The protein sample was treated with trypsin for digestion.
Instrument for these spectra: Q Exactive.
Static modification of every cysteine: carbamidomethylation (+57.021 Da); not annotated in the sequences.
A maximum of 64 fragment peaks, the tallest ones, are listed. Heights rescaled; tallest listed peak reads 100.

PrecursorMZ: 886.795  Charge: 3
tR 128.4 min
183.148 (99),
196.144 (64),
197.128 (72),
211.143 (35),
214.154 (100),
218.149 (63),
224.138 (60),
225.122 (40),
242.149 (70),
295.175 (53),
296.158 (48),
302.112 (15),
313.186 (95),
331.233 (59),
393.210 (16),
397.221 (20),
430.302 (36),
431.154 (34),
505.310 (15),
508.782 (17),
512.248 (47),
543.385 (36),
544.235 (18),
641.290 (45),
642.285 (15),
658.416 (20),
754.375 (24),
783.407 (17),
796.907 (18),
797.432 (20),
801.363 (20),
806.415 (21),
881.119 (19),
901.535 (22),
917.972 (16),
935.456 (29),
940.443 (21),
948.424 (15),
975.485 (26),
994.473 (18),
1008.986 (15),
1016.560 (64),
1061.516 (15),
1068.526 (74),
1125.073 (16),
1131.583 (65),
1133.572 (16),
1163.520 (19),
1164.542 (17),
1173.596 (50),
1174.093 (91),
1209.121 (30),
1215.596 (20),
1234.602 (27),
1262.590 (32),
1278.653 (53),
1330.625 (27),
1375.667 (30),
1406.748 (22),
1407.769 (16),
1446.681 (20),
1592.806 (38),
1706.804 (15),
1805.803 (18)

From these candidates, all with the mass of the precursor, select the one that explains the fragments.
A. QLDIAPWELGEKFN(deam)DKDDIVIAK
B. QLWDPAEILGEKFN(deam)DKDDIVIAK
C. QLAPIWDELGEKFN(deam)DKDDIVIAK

Which one? C, QLAPIWDELGEKFN(deam)DKDDIVIAK.

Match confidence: very high
Identified fragments: int PI-CO = 183.148, int PI = 211.143, a2 = 214.154, y2 = 218.149, b2-H2O = 224.138, b2-NH3 = 225.122, b2 = 242.149, b3-H2O = 295.175, b3-NH3 = 296.158, int WD = 302.112, b3 = 313.186, y3 = 331.233, b4-NH3 = 393.210, int PIW = 397.221, y4 = 430.302, int WDE = 431.154, b5-H2O = 505.310, y9(2+) = 508.782, int PIWD = 512.248, y5 = 543.385, int IWDE = 544.235, int PIWDE = 641.290, y6 = 658.416, int PIWDEL = 754.375, y14(2+) = 796.907, b7-H2O = 806.415, precursor-NH3(3+) = 881.119, y8 = 901.535, y16(2+) = 917.972, b8-H2O = 935.456, y17(2+) = 975.485, y9 = 1016.560, y18(2+) = 1068.526, y19(2+) = 1125.073, y10 = 1131.583, y20(2+) = 1173.596, y20(2+) 13C = 1174.093, y21(2+) = 1209.121, b11-H2O = 1234.602, y11 = 1278.653, y12 = 1406.748, y14 = 1592.806